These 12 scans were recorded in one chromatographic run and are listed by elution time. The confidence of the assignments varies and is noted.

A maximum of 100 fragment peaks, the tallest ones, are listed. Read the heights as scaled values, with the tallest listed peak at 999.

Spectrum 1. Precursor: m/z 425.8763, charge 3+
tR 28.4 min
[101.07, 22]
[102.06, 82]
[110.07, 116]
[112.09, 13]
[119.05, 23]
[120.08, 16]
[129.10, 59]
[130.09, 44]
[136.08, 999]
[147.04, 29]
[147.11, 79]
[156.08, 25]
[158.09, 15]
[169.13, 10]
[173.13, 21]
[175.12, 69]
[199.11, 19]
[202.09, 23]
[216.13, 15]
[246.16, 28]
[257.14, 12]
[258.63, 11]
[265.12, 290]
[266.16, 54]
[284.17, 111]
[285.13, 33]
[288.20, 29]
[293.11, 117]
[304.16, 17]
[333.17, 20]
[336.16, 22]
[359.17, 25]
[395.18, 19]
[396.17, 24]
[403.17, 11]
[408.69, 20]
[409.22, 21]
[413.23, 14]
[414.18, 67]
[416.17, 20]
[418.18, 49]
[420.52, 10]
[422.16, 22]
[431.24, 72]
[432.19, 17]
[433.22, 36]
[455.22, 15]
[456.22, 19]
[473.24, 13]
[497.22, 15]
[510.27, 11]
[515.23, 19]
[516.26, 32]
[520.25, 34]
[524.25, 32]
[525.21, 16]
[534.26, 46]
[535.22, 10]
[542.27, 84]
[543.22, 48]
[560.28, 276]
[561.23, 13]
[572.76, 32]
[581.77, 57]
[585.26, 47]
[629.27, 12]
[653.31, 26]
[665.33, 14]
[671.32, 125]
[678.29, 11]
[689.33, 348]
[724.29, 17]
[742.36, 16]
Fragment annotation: 102.06 is imm(E) | 112.09 is imm(R-NH3) | 158.09 is y1-NH3+ | 175.12 is y1+ | 258.63 is b4++ | 359.17 is y3-NH3+ | 433.22 is y4+ | 516.26 is b4+ | 534.26 is y5+ | 572.76 is y10-H2O++ | 581.77 is y10++ | 742.36 is b6+
First choice: IMRDPETGNSR, probability 90%
Mass error: +2.6 ppm; Intensity explained: 10%; Bonds covered: 5 of 10

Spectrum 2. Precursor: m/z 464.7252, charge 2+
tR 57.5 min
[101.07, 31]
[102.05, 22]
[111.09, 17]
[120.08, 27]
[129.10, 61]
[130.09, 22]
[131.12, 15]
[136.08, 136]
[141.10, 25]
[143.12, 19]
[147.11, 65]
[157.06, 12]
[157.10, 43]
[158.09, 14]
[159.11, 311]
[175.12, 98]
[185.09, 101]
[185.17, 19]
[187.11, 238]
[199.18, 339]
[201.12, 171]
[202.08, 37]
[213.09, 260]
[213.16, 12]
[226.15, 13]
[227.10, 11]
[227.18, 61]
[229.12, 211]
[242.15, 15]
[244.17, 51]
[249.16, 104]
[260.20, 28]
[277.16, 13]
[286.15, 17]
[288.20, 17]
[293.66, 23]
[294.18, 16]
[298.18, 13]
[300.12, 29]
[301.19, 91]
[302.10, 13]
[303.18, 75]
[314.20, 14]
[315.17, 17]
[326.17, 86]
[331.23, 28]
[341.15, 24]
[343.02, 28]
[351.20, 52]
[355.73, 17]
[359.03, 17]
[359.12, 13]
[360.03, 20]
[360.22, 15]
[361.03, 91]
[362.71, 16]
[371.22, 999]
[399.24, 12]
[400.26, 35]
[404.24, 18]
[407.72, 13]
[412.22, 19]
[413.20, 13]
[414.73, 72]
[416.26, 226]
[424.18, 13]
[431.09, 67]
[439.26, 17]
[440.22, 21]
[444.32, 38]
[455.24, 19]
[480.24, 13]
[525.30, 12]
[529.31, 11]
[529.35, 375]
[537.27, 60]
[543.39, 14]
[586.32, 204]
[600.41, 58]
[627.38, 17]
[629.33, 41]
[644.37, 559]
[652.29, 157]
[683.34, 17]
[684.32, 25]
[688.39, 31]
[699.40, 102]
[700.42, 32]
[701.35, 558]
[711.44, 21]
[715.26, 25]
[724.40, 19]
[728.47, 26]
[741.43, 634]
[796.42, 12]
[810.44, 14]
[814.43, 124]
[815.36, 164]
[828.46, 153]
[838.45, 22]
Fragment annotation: 102.05 is imm(E) | 120.08 is imm(F) | 129.10 is y1-H2O+ | 130.09 is y1-NH3+ | 136.08 is imm(Y) | 147.11 is y1+ | 249.16 is a2+ | 277.16 is b2+ | 294.18 is y2+ | 351.20 is y3+ | 480.24 is y4+ | 537.27 is y5+ | 652.29 is y6+ | 815.36 is y7+
First choice: IYDGEGFK, probability 90%
Mass error: +2.2 ppm; Intensity explained: 11%; Bonds covered: 7 of 7

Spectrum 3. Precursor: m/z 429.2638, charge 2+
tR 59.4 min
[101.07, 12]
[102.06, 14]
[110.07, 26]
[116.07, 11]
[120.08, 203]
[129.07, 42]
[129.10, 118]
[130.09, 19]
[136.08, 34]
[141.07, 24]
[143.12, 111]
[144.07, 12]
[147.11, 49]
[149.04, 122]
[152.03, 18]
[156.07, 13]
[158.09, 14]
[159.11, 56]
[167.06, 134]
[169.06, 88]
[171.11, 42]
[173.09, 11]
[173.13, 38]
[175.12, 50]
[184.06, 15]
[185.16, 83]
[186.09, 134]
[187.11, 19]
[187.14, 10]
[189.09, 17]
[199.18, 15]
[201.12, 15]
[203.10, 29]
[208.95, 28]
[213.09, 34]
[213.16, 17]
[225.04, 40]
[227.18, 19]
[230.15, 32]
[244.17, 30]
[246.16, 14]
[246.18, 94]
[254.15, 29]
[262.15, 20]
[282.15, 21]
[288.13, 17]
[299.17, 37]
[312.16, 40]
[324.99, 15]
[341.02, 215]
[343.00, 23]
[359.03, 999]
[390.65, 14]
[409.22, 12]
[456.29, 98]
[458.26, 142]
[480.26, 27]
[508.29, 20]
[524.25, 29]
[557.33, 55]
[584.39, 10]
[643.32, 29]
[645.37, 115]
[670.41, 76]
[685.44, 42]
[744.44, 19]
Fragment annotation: 158.09 is y1-NH3+ | 175.12 is y1+ | 185.16 is a2+ | 213.16 is b2+ | 246.16 is y2+ | 645.37 is y6+ | 744.44 is y7+
First choice: LVGVDKAR, probability 45% / IVGNVSIR, probability 15% / another sequence or form, probability 40%
More than one sequence is compatible with the scan.

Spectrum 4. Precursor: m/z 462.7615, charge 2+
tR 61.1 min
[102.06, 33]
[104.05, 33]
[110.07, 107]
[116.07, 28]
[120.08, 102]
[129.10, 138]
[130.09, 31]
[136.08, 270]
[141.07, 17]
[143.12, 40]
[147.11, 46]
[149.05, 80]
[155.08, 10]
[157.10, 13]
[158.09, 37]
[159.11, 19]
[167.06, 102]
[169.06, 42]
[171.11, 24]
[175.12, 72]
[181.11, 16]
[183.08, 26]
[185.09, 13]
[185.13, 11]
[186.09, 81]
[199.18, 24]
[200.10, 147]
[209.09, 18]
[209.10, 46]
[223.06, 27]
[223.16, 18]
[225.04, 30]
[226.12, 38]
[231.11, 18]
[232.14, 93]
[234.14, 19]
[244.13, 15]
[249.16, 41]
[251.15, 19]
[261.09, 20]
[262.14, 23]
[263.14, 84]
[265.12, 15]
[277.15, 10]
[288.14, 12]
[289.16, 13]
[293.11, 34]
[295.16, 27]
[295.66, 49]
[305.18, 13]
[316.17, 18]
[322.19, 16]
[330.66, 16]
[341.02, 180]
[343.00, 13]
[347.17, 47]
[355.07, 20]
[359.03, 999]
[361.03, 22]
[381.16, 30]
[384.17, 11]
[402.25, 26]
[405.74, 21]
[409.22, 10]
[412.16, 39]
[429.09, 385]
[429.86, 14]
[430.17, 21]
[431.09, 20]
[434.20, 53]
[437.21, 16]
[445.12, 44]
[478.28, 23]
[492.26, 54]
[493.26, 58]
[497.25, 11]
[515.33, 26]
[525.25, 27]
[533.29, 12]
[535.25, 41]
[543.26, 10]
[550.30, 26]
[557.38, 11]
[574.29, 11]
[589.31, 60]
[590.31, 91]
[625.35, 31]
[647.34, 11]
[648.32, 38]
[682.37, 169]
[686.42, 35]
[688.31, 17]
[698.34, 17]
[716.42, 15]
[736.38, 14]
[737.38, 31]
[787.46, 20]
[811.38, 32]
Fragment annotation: 110.07 is imm(H) | 129.10 is y1-H2O+ | 130.09 is y1-NH3+ | 147.11 is y1+ | 181.11 is a2+ | 209.10 is b2+ | 244.13 is y2-H2O+ | 262.14 is y2+ | 322.19 is b3+ | 409.22 is a4+ | 437.21 is b4+ | 550.30 is b5+ | 716.42 is y6+ | 787.46 is y7+
First choice: HALDLLDK, probability 90%
Mass error: +0.9 ppm; Intensity explained: 10%; Bonds covered: 7 of 7

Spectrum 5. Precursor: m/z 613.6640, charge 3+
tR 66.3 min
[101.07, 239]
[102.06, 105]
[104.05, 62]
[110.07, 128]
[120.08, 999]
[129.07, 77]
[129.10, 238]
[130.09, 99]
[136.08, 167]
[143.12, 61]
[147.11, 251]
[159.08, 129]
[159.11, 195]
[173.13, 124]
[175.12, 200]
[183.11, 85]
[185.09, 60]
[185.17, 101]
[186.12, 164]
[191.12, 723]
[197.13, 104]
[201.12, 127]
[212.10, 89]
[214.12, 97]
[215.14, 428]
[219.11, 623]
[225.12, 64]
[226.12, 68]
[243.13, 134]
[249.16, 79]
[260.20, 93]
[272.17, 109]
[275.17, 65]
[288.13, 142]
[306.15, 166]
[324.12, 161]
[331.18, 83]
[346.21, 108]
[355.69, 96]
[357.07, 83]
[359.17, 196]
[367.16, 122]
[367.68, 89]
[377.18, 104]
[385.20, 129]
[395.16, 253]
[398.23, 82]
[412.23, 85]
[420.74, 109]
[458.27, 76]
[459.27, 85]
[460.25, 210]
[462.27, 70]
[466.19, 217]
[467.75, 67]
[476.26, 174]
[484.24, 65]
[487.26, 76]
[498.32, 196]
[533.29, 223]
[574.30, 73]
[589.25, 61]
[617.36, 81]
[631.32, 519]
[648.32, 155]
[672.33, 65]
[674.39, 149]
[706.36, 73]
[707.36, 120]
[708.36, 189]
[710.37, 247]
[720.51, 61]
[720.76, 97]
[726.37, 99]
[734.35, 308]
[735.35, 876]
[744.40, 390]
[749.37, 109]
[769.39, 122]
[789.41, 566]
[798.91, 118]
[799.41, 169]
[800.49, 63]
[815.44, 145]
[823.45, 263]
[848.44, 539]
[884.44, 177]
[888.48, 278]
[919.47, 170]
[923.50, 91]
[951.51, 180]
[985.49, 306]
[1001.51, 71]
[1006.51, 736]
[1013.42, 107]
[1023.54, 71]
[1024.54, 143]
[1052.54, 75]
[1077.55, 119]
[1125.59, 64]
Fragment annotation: 101.07 is imm(Q) | 102.06 is imm(E) | 104.05 is imm(M) | 110.07 is imm(H) | 129.10 is y1-H2O+ | 130.09 is y1-NH3+ | 147.11 is y1+ | 183.11 is b2-NH3+ | 331.18 is y7++ | 355.69 is b6++ | 412.23 is b7++ | 467.75 is b8-NH3++ | 476.26 is b8++ | 710.37 is b6+ | 823.45 is b7+ | 888.48 is y9+ | 951.51 is b8+
First choice: KAHLMEIQINGGTIADK, probability 90%
Mass error: -1.0 ppm; Intensity explained: 15%; Bonds covered: 5 of 16

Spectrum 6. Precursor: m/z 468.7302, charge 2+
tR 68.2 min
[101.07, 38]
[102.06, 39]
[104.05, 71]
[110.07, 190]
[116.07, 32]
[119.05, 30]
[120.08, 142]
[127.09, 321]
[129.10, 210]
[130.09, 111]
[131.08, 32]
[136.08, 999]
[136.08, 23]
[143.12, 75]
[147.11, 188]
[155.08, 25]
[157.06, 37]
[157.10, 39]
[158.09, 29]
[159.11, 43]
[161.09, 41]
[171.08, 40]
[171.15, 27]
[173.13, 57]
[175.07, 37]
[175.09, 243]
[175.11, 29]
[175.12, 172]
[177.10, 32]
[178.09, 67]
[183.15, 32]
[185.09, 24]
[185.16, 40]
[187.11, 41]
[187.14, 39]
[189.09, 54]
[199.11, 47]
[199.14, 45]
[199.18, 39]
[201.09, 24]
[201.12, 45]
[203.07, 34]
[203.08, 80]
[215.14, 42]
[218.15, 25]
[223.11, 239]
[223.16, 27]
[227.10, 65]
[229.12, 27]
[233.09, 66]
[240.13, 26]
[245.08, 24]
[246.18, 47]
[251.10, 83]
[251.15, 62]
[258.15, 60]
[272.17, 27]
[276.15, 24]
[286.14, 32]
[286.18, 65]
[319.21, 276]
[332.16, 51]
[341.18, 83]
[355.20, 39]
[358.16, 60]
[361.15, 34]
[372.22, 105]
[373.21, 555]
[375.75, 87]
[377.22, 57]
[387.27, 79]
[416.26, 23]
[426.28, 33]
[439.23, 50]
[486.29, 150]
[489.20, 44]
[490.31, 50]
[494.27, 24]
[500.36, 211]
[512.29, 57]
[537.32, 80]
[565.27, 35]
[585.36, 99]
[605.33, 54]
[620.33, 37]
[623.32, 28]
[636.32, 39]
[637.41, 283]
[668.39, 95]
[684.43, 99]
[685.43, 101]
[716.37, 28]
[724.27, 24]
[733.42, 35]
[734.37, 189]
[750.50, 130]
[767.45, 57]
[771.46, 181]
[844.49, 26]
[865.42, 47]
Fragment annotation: 102.06 is imm(E) | 104.05 is imm(M) | 129.10 is y1-H2O+ | 130.09 is y1-NH3+ | 147.11 is y1+ | 175.09 is a2+ | 203.08 is b2+ | 246.18 is y2+ | 377.22 is y3+ | 490.31 is y4+ | 605.33 is y5+ | 716.37 is y6-H2O+ | 734.37 is y6+ | 865.42 is y7+
First choice: AMEDIMVK, probability 90%
Mass error: +0.2 ppm; Intensity explained: 16%; Bonds covered: 7 of 7

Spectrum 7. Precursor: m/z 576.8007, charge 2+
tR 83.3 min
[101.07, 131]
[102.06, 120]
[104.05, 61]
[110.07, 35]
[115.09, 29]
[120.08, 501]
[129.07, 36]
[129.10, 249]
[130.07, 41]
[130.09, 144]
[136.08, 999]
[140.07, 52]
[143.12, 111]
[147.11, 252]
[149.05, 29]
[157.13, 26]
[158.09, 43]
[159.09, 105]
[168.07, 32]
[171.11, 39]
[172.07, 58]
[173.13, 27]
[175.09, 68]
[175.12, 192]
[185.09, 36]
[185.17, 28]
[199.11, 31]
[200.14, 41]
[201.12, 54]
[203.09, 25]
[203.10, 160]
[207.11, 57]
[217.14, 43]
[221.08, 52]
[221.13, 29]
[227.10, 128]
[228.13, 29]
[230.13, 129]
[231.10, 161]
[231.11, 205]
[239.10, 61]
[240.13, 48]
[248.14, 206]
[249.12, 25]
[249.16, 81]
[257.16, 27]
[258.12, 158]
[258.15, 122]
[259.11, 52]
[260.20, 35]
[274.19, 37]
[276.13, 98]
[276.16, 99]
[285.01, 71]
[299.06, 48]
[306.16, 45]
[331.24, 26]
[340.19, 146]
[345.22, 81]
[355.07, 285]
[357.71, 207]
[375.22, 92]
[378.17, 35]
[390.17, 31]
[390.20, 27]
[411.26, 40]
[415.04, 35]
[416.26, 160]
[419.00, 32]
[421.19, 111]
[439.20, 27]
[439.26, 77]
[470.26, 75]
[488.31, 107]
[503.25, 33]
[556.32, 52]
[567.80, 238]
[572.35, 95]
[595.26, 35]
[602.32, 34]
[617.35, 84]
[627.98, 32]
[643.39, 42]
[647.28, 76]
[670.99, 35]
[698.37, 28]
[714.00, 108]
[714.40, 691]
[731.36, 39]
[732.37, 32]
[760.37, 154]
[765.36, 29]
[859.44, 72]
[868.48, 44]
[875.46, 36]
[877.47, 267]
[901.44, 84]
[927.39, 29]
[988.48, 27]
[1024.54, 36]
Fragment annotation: 101.07 is a1+ | 102.06 is imm(E) | 120.08 is imm(F) | 129.10 is y1-H2O+ | 130.09 is y1-NH3+ | 136.08 is imm(Y) | 147.11 is y1+ | 199.11 is internal PE-CO | 227.10 is internal PE | 248.14 is a2+ | 258.12 is b2-H2O+ | 258.15 is y2-H2O+ | 259.11 is b2-NH3+ | 276.13 is b2+ | 276.16 is y2+ | 340.19 is internal PEL | 357.71 is y6++ | 375.22 is y3+ | 390.17 is internal YPE | 421.19 is b3-H2O+ | 439.20 is b3+ | 439.26 is internal PELV | 488.31 is y4+ | 503.25 is internal YPEL | 567.80 is precursor-H2O++ | 617.35 is y5+ | 647.28 is b5-H2O+ | 714.40 is y6+ | 760.37 is b6-H2O+ | 859.44 is b7-H2O+ | 877.47 is y7+ | 988.48 is b8-H2O+ | 1024.54 is y8+
First choice: QFYPELVEK, probability 99%
Mass error: +0.5 ppm; Intensity explained: 59%; Bonds covered: 8 of 8

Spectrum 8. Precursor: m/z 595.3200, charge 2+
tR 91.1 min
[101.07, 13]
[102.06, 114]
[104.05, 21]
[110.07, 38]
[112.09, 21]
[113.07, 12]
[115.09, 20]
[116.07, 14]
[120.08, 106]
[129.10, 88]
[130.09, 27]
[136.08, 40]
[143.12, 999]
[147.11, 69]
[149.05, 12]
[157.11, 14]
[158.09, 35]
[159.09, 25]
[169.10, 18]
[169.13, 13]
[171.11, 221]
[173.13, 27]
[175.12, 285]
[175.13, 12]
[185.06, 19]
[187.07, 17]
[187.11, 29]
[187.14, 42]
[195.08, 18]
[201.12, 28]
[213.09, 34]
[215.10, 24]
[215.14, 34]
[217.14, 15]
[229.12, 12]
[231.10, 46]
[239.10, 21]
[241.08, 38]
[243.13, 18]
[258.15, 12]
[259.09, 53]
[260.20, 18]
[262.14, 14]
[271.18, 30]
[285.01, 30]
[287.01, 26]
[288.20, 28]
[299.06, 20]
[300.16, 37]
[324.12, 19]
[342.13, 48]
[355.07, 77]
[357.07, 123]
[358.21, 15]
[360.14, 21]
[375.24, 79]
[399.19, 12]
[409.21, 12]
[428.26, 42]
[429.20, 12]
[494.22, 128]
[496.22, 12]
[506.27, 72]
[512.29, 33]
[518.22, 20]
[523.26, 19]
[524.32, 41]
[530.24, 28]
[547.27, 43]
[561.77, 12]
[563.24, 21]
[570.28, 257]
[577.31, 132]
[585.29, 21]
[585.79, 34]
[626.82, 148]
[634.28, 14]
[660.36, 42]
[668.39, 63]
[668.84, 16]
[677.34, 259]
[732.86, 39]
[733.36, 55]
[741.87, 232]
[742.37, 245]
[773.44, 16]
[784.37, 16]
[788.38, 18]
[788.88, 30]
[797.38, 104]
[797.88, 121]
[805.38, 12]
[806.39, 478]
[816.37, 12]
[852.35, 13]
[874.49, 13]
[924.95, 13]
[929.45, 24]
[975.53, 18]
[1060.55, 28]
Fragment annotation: 129.10 is y1-H2O+ | 130.09 is y1-NH3+ | 147.11 is y1+ | 187.11 is a2+ | 215.10 is b2+ | 262.14 is y2+ | 360.14 is y3-NH3+ | 399.19 is b4-H2O+ | 530.24 is y5-NH3+ | 547.27 is y5+ | 660.36 is y6+ | 773.44 is y7+ | 874.49 is y8+ | 975.53 is y9+
First choice: VDTTILGLDDK, probability 90%
Mass error: +1.4 ppm; Intensity explained: 7%; Bonds covered: 7 of 10

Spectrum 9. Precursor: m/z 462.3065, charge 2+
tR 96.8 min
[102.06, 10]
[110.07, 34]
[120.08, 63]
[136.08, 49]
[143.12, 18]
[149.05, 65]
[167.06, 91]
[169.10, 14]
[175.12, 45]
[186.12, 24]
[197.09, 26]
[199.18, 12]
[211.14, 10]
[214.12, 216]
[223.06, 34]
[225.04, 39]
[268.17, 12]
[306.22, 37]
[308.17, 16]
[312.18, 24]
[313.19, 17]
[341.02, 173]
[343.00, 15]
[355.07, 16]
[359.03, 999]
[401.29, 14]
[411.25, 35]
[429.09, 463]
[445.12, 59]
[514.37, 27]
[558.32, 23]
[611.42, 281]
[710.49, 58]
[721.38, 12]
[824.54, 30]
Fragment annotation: 175.12 is y1+ | 186.12 is a2+ | 197.09 is b2-NH3+ | 214.12 is b2+ | 306.22 is y5++ | 313.19 is b3+ | 401.29 is y3+ | 514.37 is y4+ | 611.42 is y5+ | 710.49 is y6+ | 824.54 is y7+
First choice: VNVPLLLR, probability 99%
Mass error: +2.2 ppm; Intensity explained: 25%; Bonds covered: 6 of 7

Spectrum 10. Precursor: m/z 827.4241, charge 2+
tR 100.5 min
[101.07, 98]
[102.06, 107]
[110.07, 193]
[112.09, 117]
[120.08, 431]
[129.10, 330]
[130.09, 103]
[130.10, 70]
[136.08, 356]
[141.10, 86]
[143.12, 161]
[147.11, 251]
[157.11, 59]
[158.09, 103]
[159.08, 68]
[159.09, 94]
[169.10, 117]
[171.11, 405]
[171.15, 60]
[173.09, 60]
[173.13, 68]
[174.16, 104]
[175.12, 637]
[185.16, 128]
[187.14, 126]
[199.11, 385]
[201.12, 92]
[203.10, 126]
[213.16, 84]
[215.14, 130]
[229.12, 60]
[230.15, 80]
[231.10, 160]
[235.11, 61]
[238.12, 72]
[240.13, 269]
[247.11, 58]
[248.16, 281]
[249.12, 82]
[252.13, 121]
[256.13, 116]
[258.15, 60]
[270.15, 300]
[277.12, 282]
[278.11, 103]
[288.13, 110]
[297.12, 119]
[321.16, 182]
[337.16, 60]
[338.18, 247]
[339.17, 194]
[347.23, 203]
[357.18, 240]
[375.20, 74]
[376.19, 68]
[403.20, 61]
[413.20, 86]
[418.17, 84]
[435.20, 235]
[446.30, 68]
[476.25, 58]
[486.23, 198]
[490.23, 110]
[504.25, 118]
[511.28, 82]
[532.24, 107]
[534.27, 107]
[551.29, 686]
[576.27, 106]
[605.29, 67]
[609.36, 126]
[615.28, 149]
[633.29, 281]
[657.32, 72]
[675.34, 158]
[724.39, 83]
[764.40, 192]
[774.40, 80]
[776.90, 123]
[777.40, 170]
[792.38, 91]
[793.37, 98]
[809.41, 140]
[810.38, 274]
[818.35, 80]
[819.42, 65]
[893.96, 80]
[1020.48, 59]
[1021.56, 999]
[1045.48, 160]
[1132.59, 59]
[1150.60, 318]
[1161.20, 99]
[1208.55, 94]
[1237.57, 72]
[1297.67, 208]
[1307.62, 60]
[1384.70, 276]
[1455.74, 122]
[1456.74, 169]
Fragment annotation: 102.06 is imm(E) | 120.08 is imm(F) | 129.10 is y1-H2O+ | 130.09 is y1-NH3+ | 136.08 is imm(Y) | 141.10 is internal PA-CO | 147.11 is y1+ | 159.08 is internal AS | 169.10 is internal PA | 171.11 is a2+ | 173.13 is internal SI-CO | 199.11 is b2+ | 201.12 is internal SI | 229.12 is internal ID | 230.15 is y2-H2O+ | 235.11 is internal SF | 238.12 is internal PAS-H2O | 248.16 is y2+ | 249.12 is internal FE-CO | 252.13 is b3-H2O+ | 256.13 is internal PAS | 270.15 is b3+ | 277.12 is internal FE | 339.17 is b4-H2O+ | 347.23 is y3+ | 357.18 is b4+ | 403.20 is internal PASF | 413.20 is internal PSID | 446.30 is y4+ | 476.25 is a5+ | 486.23 is b5-H2O+ | 504.25 is b5+ | 511.28 is y9++ | 532.24 is internal PASFE | 576.27 is internal PSIDY | 609.36 is y5+ | 615.28 is b6-H2O+ | 633.29 is b6+ | 675.34 is internal PSIDYV | 724.39 is y6+ | 776.90 is y14++ | 777.40 is y14++ 13C | 1021.56 is y9+ | 1045.48 is b10+ | 1132.59 is y10-H2O+ | 1150.60 is y10+ | 1208.55 is b11+ | 1297.67 is y11+ | 1307.62 is b12+ | 1384.70 is y12+ | 1455.74 is y13+ | 1456.74 is y13+ 13C
First choice: TPASFEPSIDYVVTK, probability 99%
Mass error: +2.4 ppm; Intensity explained: 59%; Bonds covered: 12 of 14

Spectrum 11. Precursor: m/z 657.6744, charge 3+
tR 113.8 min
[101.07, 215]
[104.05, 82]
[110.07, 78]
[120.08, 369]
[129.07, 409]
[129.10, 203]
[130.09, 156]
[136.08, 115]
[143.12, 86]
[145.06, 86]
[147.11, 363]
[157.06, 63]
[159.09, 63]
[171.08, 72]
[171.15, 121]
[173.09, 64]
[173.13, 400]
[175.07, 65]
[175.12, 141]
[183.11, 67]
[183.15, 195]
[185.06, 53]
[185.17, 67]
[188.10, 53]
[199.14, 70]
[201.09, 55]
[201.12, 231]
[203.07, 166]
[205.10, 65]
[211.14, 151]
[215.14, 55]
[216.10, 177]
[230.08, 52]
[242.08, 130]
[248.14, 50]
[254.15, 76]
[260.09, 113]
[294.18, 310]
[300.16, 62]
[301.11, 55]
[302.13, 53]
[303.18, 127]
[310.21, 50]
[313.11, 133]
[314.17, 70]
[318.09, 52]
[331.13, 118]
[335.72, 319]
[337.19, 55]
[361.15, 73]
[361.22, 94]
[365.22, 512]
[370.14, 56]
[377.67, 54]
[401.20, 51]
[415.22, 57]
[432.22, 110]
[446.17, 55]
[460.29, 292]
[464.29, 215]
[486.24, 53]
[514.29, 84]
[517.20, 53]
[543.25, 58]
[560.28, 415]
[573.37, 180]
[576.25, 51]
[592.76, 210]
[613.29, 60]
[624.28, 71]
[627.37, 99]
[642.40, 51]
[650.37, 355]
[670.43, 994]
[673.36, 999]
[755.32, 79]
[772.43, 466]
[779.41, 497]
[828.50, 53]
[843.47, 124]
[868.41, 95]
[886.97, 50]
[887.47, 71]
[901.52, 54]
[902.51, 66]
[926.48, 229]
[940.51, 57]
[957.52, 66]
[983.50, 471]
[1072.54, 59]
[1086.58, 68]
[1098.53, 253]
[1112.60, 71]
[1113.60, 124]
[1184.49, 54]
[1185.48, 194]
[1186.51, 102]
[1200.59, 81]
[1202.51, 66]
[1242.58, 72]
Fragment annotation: 101.07 is a1+ | 104.05 is imm(M) | 110.07 is imm(H) | 120.08 is imm(F) | 175.12 is y1+ | 248.14 is a2+ | 310.21 is internal VPL | 318.09 is internal SDD | 335.72 is y6++ | 361.22 is y3+ | 377.67 is b6-H2O++ | 460.29 is y4+ | 486.24 is b4-H2O+ | 573.37 is y5+ | 592.76 is b10-H2O++ | 624.28 is b5-NH3+ | 670.43 is y6+ | 755.32 is b6-NH3+ | 868.41 is b7-NH3+ | 1086.58 is y10+ | 1185.48 is b10-NH3+ | 1202.51 is b10+
First choice: QFIDHMLSDDVPLVVSR, probability 90%
Mass error: +4.2 ppm; Intensity explained: 25%; Bonds covered: 7 of 16

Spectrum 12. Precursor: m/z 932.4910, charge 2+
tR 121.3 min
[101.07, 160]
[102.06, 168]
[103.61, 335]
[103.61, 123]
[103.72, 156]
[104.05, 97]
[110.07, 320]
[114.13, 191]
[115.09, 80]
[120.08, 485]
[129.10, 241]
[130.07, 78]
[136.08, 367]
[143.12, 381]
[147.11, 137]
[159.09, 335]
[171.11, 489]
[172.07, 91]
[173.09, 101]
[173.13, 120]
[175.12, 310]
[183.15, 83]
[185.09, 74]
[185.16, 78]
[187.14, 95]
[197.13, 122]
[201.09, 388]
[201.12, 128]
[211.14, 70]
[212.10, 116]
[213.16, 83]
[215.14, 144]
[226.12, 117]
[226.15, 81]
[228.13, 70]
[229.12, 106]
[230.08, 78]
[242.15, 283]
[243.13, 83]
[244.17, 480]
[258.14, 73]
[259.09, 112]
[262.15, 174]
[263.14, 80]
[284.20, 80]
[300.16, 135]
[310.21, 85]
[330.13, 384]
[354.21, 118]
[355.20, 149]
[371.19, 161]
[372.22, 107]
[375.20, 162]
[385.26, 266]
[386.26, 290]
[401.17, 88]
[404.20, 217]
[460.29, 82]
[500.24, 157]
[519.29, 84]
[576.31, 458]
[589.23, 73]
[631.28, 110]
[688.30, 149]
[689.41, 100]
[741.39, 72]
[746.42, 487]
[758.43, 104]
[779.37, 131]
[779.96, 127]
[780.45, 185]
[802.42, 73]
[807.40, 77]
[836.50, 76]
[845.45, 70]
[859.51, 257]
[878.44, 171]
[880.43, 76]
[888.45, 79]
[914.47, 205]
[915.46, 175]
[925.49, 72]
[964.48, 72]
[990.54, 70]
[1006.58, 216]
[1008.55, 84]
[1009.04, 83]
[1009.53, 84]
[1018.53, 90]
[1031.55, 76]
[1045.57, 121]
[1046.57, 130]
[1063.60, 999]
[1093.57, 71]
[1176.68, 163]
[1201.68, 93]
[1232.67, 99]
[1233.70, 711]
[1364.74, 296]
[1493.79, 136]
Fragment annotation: 101.07 is imm(Q) | 102.06 is imm(E) | 104.05 is imm(M) | 120.08 is imm(F) | 129.10 is y1-H2O+ | 143.12 is a2+ | 147.11 is y1+ | 171.11 is b2+ | 173.09 is internal AE-CO | 201.09 is internal AE | 226.12 is internal QP | 226.15 is y2-H2O+ | 228.13 is internal GIG | 242.15 is b3+ | 244.17 is y2+ | 259.09 is internal EE | 284.20 is internal LGI | 300.16 is internal VAE | 330.13 is internal AEE | 354.21 is y3-H2O+ | 355.20 is y3-NH3+ | 371.19 is b4+ | 372.22 is y3+ | 375.20 is internal GIGF | 500.24 is b5+ | 519.29 is y4+ | 576.31 is y5+ | 631.28 is b6+ | 688.30 is b7+ | 689.41 is y6+ | 746.42 is y7+ | 859.51 is y8+ | 888.45 is y17-NH3++ | 1006.58 is y9+ | 1046.57 is y10-NH3+ | 1063.60 is y10+ | 1176.68 is y11+ | 1233.70 is y12+ | 1364.74 is y13+ | 1493.79 is y14+
First choice: AVAEEMGIGFLGIGFQPK, probability 99%
Mass error: +4.0 ppm; Intensity explained: 55%; Bonds covered: 16 of 17

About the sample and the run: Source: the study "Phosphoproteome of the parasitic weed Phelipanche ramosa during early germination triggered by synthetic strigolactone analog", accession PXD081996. Sample details: organism: Phelipanche ramosa; material: seeds. enzyme=trypsin. The peptide ions were fragmented by HCD; the mass spectrometer was Orbitrap Exploris 240.